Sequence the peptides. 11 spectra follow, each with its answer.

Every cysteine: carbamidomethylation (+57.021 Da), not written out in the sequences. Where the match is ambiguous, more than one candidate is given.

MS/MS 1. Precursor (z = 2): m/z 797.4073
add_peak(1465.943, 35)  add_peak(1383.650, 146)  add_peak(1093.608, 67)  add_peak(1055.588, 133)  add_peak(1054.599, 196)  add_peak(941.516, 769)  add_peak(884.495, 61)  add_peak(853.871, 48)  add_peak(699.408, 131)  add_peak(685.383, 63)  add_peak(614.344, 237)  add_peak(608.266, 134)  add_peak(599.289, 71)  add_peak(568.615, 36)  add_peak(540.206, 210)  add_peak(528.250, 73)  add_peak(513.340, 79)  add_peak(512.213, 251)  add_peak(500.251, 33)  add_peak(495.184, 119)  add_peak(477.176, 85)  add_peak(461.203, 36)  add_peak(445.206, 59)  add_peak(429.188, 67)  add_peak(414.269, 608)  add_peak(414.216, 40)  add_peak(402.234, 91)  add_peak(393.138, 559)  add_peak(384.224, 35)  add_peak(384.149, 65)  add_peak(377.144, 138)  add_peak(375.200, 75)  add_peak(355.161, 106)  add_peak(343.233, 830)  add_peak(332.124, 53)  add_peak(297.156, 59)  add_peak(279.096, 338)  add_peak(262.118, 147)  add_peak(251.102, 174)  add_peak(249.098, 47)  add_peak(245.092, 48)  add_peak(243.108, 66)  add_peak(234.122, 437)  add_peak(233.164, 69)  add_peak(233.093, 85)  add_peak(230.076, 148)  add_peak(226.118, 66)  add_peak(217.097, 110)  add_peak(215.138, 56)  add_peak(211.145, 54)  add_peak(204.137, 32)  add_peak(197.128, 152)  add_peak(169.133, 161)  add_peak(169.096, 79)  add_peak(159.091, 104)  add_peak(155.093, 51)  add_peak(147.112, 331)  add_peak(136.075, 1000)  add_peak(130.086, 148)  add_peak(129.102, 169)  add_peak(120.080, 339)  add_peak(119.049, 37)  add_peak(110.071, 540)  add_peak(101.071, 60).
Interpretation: YDNFIGGQWVAPVK
Confidence in the match: confident, 99%
Next best: none close
Mods: none; Explained intensity: 71%; Order taken from the database: Y1-D2, G7-W9, P12-V13
Marked peaks: 101.071: imm Q | 120.080: imm F | 129.102: y_1-H2O | 130.086: y_1-NH3 | 136.075: imm Y | 147.112: y_1 | 159.091: imm W | 169.096: AP internal | 169.133: PV-CO internal | 197.128: PV internal | 230.076: DN internal | 234.122: NF-CO internal | 243.108: GGQ internal | 251.102: a_2 | 262.118: NF internal | 279.096: b_2 | 343.233: y_3 | 375.200: NFI internal | 377.144: DNF internal | 393.138: b_3 | 414.269: y_4 | 429.188: GGQW internal | 512.213: a_4 | 513.340: y_5 | 540.206: b_4 | 884.495: y_8 | 941.516: y_9 | 1054.599: y_10

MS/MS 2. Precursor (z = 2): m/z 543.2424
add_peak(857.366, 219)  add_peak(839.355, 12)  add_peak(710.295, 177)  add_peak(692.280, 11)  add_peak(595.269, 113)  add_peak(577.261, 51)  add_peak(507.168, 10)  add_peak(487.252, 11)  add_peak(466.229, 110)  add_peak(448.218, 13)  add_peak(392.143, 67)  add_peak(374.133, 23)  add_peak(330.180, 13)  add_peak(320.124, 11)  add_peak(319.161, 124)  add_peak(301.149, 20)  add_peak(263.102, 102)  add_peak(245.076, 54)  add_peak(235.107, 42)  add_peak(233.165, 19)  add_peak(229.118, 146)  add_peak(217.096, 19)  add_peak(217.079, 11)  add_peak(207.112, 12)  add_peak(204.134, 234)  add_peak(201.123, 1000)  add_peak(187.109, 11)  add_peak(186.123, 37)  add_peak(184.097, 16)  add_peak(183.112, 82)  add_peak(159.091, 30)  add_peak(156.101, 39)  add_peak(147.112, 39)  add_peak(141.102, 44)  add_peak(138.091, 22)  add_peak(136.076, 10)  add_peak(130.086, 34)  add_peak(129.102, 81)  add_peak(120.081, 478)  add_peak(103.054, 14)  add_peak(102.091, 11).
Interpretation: DLFDEFDGK
Confidence in the match: confident, 99%
Next best: none close
Mods: none; Explained intensity: 90%; Order taken from the database: D1-L2
Marked peaks: 120.081: imm F | 129.102: y_1-H2O | 130.086: y_1-NH3 | 147.112: y_1 | 186.123: y_2-H2O | 187.109: y_2-NH3 | 201.123: a_2 | 204.134: y_2 | 217.079: DE-CO internal | 229.118: b_2 | 235.107: FD-CO internal | 245.076: DE internal | 263.102: FD internal | 301.149: y_3-H2O | 319.161: y_3 | 320.124: FDG internal | 374.133: FDE-H2O internal | 392.143: FDE internal | 448.218: y_4-H2O | 466.229: y_4 | 507.168: DEFD internal | 577.261: y_5-H2O | 595.269: y_5 | 710.295: y_6 | 839.355: y_7-H2O | 857.366: y_7

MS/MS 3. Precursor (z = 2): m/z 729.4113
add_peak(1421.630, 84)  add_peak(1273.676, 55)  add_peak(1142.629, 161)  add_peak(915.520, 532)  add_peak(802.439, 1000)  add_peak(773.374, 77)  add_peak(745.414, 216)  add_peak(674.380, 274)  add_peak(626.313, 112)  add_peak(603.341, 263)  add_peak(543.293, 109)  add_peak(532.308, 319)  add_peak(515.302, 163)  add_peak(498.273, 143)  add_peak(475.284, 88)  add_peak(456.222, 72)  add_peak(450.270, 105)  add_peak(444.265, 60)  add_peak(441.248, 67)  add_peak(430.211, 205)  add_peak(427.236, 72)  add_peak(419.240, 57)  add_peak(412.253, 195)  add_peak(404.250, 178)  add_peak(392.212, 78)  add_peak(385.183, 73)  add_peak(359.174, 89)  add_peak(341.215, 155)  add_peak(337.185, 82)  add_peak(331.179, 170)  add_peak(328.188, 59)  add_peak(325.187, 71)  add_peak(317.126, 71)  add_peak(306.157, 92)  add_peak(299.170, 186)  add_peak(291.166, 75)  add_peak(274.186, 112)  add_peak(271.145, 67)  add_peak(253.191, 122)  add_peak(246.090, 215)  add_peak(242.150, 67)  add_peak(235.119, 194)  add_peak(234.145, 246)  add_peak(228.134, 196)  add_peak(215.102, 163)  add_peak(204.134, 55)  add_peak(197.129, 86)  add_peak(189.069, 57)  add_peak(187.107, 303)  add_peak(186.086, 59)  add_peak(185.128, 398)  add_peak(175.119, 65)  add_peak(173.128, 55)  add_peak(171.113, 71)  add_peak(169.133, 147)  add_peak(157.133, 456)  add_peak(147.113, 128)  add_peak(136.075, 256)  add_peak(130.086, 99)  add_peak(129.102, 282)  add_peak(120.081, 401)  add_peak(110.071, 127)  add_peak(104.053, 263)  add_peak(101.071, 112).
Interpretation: ALMGGLLGAAAGAGISK
Confidence in the match: confident, 99%
Next best: none close
Mods: none; Explained intensity: 60%; Order taken from the database: A1-L2, M3-G5, G14-I15
Marked peaks: 104.053: imm M | 129.102: y_1-H2O | 130.086: y_1-NH3 | 147.113: y_1 | 157.133: a_2 | 171.113: GL internal | 185.128: b_2 | 186.086: GAG internal | 189.069: MG internal | 228.134: GGL internal | 234.145: y_2 | 242.150: LGA internal | 246.090: MGG internal | 299.170: GAGI internal | 341.215: GGLL internal | 359.174: LMGG internal | 404.250: y_4 | 430.211: b_5 | 475.284: y_5 | 515.302: a_6 | 532.308: y_6 | 543.293: b_6 | 603.341: y_7 | 674.380: y_8 | 745.414: y_9 | 802.439: y_10 | 915.520: y_11 | 1273.676: y_15

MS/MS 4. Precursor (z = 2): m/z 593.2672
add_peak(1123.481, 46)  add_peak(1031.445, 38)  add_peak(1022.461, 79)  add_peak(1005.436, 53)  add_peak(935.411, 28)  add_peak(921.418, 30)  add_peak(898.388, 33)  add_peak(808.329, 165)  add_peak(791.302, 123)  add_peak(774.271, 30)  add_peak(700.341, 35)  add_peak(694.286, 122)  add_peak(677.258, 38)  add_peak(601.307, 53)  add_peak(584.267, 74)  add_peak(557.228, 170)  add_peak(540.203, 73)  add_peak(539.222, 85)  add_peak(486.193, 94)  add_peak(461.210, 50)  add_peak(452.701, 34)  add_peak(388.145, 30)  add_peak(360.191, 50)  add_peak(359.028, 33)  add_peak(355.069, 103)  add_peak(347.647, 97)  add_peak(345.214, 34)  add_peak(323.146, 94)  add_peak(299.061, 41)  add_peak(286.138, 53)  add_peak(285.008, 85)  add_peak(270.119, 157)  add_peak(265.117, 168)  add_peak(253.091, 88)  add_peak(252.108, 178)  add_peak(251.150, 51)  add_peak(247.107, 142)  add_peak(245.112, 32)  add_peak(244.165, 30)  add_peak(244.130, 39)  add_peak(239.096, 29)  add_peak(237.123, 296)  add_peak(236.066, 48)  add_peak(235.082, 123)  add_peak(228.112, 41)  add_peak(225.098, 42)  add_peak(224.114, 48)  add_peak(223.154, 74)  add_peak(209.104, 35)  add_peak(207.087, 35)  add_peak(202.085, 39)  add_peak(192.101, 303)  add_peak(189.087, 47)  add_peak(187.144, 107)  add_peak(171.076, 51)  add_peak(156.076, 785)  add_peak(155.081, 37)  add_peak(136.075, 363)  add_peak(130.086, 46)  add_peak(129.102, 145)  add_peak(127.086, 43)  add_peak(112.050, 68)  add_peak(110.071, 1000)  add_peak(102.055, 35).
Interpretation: YTINHASENH
Confidence in the match: confident, 99%
Next best: none close
Mods: none; Explained intensity: 68%; Order taken from the database: S7-E8
Marked peaks: 102.055: imm E | 110.071: imm H | 136.075: imm Y | 156.076: y_1 | 209.104: HA internal | 237.123: a_2 | 247.107: b_2-H2O | 252.108: y_2-H2O | 253.091: y_2-NH3 | 265.117: b_2 | 270.119: y_2 | 323.146: NHA internal | 347.647: y_6^2 | 360.191: b_3-H2O | 452.701: y_8-NH3^2 | 461.210: y_8^2 | 486.193: y_4 | 539.222: y_5-H2O | 540.203: y_5-NH3 | 557.228: y_5 | 677.258: y_6-NH3 | 694.286: y_6 | 700.341: b_6 | 791.302: y_7-NH3 | 808.329: y_7 | 921.418: y_8 | 1005.436: y_9-NH3 | 1022.461: y_9

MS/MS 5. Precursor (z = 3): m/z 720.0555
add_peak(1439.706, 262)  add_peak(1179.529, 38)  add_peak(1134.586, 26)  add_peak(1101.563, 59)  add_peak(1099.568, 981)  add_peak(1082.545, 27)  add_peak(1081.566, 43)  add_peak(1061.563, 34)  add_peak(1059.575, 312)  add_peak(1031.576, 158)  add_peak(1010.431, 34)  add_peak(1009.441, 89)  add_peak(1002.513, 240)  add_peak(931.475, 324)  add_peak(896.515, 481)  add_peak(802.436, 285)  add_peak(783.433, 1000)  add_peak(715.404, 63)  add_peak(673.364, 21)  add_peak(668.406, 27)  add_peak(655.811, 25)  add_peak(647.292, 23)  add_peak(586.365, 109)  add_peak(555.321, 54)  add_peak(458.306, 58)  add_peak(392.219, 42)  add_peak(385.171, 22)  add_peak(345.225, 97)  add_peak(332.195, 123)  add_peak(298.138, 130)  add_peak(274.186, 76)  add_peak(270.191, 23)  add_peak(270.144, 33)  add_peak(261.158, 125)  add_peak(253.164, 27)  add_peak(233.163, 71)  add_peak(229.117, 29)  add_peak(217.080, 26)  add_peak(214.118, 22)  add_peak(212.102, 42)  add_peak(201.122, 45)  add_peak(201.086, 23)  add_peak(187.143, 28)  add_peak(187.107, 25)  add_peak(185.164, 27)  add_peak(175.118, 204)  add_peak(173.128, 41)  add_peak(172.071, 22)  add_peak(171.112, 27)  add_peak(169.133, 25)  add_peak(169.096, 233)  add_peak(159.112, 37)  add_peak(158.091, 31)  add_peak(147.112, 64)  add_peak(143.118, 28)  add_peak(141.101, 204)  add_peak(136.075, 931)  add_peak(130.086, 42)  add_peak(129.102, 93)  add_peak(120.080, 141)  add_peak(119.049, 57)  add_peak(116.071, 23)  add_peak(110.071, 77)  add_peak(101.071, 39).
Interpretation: LRGEVLDIYPAESEQLAVR
Confidence in the match: confident, 99%
Next best: none close
Mods: none; Explained intensity: 79%; Order taken from the database: L1-R2, G3-V5
Marked peaks: 101.071: imm Q | 136.075: imm Y | 141.101: PA-CO internal | 143.118: AV-CO internal | 158.091: y_1-NH3 | 169.096: PA internal | 171.112: AV internal | 175.118: y_1 | 201.086: AE internal | 201.122: EV-CO internal | 217.080: ES internal | 229.117: EV internal | 253.164: b_2-NH3 | 270.191: b_2 | 274.186: y_2 | 298.138: PAE internal | 345.225: y_3 | 385.171: PAES internal | 392.219: b_7^2 | 458.306: y_4 | 555.321: b_5 | 586.365: y_5 | 668.406: b_6 | 715.404: y_6 | 783.433: b_7 | 802.436: y_7 | 896.515: b_8 | 931.475: y_8 | 1002.513: y_9 | 1031.576: a_9 | 1059.575: b_9 | 1081.566: y_10-H2O | 1082.545: y_10-NH3 | 1099.568: y_10

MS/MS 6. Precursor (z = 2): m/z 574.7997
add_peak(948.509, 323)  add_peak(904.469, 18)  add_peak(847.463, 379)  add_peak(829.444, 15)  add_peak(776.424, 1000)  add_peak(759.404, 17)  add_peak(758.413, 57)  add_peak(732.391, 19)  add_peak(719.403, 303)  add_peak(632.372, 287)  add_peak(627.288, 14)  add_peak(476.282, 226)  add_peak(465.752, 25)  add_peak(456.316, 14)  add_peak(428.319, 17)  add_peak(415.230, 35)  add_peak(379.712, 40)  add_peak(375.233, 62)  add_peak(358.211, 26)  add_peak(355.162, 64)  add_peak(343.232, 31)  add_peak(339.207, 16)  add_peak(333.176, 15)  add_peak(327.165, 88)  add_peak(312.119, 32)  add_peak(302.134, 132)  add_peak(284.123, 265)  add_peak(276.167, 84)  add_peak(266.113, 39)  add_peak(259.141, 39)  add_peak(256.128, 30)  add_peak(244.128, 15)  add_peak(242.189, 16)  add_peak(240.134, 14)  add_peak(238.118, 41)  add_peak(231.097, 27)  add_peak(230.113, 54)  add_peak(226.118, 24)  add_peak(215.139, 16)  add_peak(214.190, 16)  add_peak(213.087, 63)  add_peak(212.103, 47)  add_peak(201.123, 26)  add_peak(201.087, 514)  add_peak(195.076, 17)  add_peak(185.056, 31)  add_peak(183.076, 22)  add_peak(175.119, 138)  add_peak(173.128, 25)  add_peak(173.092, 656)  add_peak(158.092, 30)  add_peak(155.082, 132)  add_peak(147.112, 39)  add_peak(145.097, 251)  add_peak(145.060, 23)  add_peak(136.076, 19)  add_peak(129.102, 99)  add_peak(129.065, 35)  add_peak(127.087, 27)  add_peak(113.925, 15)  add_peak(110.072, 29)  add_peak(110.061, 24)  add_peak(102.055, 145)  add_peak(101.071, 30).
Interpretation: AETAGSGVTVTR
Confidence in the match: confident, 99%
Next best: none close
Mods: none; Explained intensity: 82%; Order taken from the database: A1-E2, G7-V8
Marked peaks: 101.071: AG-CO internal | 102.055: imm E | 129.065: AG internal | 145.060: GS internal | 158.092: y_1-NH3 | 173.092: a_2 | 173.128: VT-CO internal | 175.119: y_1 | 183.076: b_2-H2O | 201.087: b_2 | 201.123: VT internal | 212.103: TAG-H2O internal | 213.087: ET-H2O internal | 226.118: SGV-H2O internal | 230.113: TAG internal | 231.097: ET internal | 244.128: SGV internal | 259.141: y_2-NH3 | 276.167: y_2 | 284.123: b_3-H2O | 302.134: b_3 | 355.162: b_4-H2O | 358.211: y_3-NH3 | 375.233: y_3 | 379.712: y_8-H2O^2 | 415.230: y_9-H2O^2 | 465.752: y_10-H2O^2 | 476.282: y_4 | 632.372: y_6 | 719.403: y_7 | 758.413: y_8-H2O | 759.404: y_8-NH3 | 776.424: y_8 | 829.444: y_9-H2O | 847.463: y_9 | 948.509: y_10

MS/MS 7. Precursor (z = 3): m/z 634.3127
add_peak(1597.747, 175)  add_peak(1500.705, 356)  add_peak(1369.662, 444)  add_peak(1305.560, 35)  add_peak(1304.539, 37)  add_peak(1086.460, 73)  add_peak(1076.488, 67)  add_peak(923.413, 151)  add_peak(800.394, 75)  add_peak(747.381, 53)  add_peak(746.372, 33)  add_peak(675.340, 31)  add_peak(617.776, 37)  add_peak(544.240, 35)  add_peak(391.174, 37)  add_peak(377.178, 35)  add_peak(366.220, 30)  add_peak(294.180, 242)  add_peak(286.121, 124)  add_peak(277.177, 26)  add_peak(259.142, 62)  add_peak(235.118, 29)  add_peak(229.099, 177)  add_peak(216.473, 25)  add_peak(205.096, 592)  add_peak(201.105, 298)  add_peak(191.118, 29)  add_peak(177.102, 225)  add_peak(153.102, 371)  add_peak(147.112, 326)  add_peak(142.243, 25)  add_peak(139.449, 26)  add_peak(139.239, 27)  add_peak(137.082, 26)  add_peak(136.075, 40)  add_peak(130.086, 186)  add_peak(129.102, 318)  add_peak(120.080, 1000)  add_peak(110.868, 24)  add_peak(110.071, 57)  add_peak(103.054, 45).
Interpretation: FGVPMGFGGPHAAYFAFK
Confidence in the match: fairly confident, 90%
Next best: none close
Mods: none; Explained intensity: 78%; Order taken from the database: F1-G2, G6-A13, Y14-A16
Marked peaks: 110.071: imm H | 120.080: imm F | 129.102: y_1-H2O | 130.086: y_1-NH3 | 136.075: imm Y | 147.112: y_1 | 177.102: a_2 | 201.105: PM-CO internal | 205.096: b_2 | 229.099: PM internal | 235.118: PH internal | 286.121: PMG internal | 294.180: y_2 | 675.340: y_5 | 800.394: y_7-NH3 | 1369.662: y_13 | 1500.705: y_14 | 1597.747: y_15

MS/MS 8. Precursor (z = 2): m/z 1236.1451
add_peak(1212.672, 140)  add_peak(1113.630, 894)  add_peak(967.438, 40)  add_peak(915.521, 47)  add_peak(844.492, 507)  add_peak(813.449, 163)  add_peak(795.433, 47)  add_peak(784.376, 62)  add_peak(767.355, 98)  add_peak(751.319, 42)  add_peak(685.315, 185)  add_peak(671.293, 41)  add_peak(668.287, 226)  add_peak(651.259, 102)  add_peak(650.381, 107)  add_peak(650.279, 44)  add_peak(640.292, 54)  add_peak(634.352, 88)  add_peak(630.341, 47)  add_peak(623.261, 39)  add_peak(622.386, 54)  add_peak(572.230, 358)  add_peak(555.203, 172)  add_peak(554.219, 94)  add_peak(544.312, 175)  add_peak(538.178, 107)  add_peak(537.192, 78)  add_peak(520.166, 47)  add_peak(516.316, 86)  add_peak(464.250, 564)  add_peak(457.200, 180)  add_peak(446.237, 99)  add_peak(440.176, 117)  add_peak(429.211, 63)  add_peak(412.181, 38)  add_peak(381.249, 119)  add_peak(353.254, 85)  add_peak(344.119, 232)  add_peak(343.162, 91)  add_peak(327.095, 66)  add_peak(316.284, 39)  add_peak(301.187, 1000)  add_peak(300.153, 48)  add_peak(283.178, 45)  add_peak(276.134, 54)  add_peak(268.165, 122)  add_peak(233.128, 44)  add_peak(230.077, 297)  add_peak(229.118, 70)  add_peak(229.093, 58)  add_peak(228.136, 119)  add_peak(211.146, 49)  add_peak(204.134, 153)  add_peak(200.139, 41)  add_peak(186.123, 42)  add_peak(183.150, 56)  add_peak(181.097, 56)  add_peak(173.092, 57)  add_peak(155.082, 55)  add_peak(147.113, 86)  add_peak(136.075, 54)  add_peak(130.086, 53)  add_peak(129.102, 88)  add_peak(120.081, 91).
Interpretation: DNNLDIVEAFQVPTAPLGIYPGK
Confidence in the match: confident, 99%
Next best: none close
Mods: none; Explained intensity: 83%; Order taken from the database: D1-N2, E8-V12, P13-T14, P16-L17, G18-I19
Marked peaks: 120.081: imm F | 129.102: y_1-H2O | 130.086: y_1-NH3 | 136.075: imm Y | 147.113: y_1 | 155.082: PG internal | 173.092: TA internal | 183.150: PL-CO internal | 186.123: y_2-H2O | 200.139: NL-CO internal | 204.134: y_2 | 211.146: PL internal | 228.136: NL internal | 229.093: NN internal | 229.118: LD internal | 230.077: b_2 | 268.165: PLG internal | 276.134: FQ internal | 283.178: y_3-H2O | 300.153: VEA internal | 301.187: y_3 | 327.095: b_3-NH3 | 343.162: NLD internal | 344.119: b_3 | 381.249: PLGI internal | 429.211: a_4 | 440.176: b_4-NH3 | 446.237: y_4-H2O | 457.200: b_4 | 464.250: y_4 | 544.312: PLGIY internal | 554.219: b_5-H2O | 555.203: b_5-NH3 | 572.230: b_5 | 634.352: y_6 | 668.287: b_6-NH3 | 685.315: b_6 | 767.355: b_7-NH3 | 784.376: b_7 | 844.492: y_8 | 915.521: y_9 | 967.438: b_9-NH3 | 1113.630: y_11

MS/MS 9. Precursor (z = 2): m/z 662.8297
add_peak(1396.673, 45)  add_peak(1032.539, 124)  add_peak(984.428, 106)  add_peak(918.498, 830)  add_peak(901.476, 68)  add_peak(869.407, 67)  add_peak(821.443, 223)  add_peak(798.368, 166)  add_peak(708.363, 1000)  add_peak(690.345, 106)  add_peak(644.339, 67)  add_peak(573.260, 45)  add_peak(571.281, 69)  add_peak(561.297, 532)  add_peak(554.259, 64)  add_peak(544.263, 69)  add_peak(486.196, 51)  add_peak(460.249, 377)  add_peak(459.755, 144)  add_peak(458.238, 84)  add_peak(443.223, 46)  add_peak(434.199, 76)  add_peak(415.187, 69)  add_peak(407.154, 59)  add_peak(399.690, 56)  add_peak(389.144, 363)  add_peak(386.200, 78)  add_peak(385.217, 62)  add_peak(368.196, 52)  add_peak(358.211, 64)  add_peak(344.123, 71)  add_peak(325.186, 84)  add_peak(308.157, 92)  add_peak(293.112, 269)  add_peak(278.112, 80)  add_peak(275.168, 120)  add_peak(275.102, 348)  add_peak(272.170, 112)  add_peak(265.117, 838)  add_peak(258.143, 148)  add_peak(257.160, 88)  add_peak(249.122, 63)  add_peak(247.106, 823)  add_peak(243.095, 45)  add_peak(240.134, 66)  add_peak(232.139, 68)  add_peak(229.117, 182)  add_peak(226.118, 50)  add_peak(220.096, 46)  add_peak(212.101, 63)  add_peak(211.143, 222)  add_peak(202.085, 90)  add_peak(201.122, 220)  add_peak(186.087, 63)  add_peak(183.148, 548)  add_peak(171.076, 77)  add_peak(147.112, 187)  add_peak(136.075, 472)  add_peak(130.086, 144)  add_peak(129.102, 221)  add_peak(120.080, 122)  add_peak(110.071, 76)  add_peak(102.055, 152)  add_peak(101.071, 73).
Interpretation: EYNPIFTGQQK
Confidence in the match: confident, 99%
Next best: none close
Mods: none; Explained intensity: 74%; Order taken from the database: E1-Y2, G8-Q9
Marked peaks: 101.071: imm Q | 102.055: a_1 | 120.080: imm F | 129.102: y_1-H2O | 130.086: y_1-NH3 | 136.075: imm Y | 147.112: y_1 | 183.148: PI-CO internal | 186.087: GQ internal | 211.143: PI internal | 212.101: NP internal | 249.122: FT internal | 257.160: y_2-H2O | 258.143: y_2-NH3 | 265.117: a_2 | 275.102: b_2-H2O | 275.168: y_2 | 278.112: YN internal | 293.112: b_2 | 325.186: NPI internal | 358.211: PIF internal | 385.217: y_3-H2O | 386.200: y_3-NH3 | 389.144: b_3-H2O | 407.154: b_3 | 434.199: FTGQ internal | 443.223: y_4-NH3 | 459.755: y_8^2 | 460.249: y_4 | 486.196: b_4-H2O | 561.297: y_5 | 644.339: PIFTGQ internal | 708.363: y_6 | 821.443: y_7 | 901.476: y_8-NH3 | 918.498: y_8 | 1032.539: y_9

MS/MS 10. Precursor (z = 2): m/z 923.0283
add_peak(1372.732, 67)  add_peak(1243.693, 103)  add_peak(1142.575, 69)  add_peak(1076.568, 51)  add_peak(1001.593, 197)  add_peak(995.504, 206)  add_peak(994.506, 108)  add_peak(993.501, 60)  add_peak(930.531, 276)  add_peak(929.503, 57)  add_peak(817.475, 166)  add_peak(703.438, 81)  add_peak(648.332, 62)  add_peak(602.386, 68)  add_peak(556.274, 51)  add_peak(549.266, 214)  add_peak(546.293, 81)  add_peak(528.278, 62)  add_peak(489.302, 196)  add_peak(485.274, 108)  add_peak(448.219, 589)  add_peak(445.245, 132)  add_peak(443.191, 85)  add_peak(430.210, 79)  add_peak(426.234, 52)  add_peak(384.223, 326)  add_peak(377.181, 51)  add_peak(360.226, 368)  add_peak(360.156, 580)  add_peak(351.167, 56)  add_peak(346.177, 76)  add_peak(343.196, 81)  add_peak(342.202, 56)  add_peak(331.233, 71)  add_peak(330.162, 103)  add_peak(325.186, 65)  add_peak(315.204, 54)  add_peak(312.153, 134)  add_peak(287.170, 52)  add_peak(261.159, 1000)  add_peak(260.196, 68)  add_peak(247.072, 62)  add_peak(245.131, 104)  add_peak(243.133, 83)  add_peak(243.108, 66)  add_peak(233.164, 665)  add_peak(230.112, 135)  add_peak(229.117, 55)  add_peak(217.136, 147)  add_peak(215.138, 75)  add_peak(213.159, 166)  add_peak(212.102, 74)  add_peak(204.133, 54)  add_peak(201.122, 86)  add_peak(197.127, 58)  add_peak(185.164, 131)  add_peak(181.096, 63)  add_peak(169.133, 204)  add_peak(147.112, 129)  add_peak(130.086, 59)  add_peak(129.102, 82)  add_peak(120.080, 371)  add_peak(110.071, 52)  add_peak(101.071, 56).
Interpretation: FIVLENQALNTLGTALK
Confidence in the match: confident, 99%
Next best: none close
Mods: none; Explained intensity: 43%; Order taken from the database: F1-I2, E5-Q7, A8-L9, G13-T14
Marked peaks: 101.071: imm Q | 120.080: imm F | 129.102: y_1-H2O | 130.086: y_1-NH3 | 147.112: y_1 | 212.102: GTA-H2O internal | 230.112: GTA internal | 233.164: a_2 | 260.196: y_2 | 261.159: b_2 | 331.233: y_3 | 342.202: VLE internal | 343.196: LGTA internal | 360.226: b_3 | 489.302: y_5 | 602.386: y_6 | 703.438: y_7 | 817.475: y_8 | 1001.593: y_10 | 1372.732: y_13

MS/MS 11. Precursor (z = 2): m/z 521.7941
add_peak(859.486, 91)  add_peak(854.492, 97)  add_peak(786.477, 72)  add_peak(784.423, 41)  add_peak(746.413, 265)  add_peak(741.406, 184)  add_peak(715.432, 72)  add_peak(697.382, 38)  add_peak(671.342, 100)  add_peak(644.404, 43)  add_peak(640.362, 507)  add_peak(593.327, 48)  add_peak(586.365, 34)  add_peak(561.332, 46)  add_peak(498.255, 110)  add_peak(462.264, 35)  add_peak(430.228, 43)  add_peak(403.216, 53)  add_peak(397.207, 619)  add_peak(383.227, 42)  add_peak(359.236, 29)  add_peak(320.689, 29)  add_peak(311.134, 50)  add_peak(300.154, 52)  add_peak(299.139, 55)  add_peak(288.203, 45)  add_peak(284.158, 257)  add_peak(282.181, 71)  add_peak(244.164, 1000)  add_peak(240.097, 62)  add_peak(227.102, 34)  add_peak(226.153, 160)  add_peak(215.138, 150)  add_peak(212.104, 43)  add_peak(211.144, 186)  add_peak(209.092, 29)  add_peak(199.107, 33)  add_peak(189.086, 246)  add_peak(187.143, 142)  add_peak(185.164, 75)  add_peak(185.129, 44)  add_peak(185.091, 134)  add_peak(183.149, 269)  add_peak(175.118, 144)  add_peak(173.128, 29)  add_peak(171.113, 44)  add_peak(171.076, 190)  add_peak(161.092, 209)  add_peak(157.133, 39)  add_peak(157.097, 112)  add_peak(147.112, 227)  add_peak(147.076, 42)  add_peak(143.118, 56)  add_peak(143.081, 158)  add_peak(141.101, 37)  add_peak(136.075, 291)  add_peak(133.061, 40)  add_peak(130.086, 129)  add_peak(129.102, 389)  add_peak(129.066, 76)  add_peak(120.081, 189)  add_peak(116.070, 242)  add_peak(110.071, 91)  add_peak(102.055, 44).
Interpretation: STLTPLADPK
Confidence in the match: confident, 99%
Next best: none close
Mods: none; Explained intensity: 53%; Order taken from the database: S1-T2, P5-L6, A7-D8
Marked peaks: 129.102: y_1-H2O | 130.086: y_1-NH3 | 147.112: y_1 | 161.092: a_2 | 171.076: b_2-H2O | 189.086: b_2 | 226.153: y_2-H2O | 244.164: y_2 | 282.181: PLA internal | 284.158: b_3-H2O | 300.154: LAD internal | 320.689: y_6^2 | 383.227: TPLA internal | 397.207: PLAD internal | 403.216: b_4 | 430.228: y_4 | 640.362: y_6 | 741.406: y_7 | 854.492: y_8

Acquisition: Protein cleavage by trypsin. MS/MS acquired on Q Exactive. Fragment m/z values are singly charged equivalents where a charge could be assigned, and as recorded otherwise.